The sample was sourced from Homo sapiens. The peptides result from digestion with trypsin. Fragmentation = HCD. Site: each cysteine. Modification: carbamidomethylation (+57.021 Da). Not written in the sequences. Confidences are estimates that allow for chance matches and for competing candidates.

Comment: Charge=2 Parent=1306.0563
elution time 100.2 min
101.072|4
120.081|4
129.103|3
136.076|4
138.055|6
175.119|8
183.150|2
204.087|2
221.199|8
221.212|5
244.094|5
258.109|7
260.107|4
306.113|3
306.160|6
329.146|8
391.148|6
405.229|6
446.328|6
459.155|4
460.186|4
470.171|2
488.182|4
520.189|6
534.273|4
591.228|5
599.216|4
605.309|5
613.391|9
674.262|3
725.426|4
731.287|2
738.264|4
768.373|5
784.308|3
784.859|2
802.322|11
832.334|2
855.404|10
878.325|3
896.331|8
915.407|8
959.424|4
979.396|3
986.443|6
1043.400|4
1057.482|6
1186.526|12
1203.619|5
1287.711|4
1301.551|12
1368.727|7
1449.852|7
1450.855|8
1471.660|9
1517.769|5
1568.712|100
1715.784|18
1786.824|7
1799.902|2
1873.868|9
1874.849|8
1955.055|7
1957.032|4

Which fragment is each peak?
175.119 [y1 +R], 306.160 [y2 +M], 405.229 [y3 +V], 534.273 [y4 +E], 605.309 [y5 +A], 768.373 [y6 +Y], 855.404 [y7 +S], 986.443 [y8 +M], 1057.482 [y9 +A], 1186.526 [y10 +E], 1301.551 [y11 +D], 1471.660 [y13 +GI], 1568.712 [y14 +P], 784.859 [y14++], 1715.784 [y15 +F], 1786.824 [y16 +A], 391.148 [b3 +MMQ], 520.189 [b4 +E], 591.228 [b5 +A], 738.264 [b6 +M(ox)], 896.331 [b8 +SA], 1043.400 [b9 +F], 674.262 [b6-CH4SO], 832.334 [b8-CH4SO], 878.325 [b8-H2O], 258.109 [int(QE)], 260.107 [int(MQ)], 306.113 [int(AM(ox)S)], 329.146 [int(QEA)], 460.186 [int(MQEA)], 101.072 [imm Q], 120.081 [imm F], 136.076 [imm Y]

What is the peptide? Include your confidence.
MMQEAM(ox)SAFPGIDEAMSYAEVMR - confident, 99%

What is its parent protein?
ATPase GET3 (GET3, O43681), residues 131 to 153.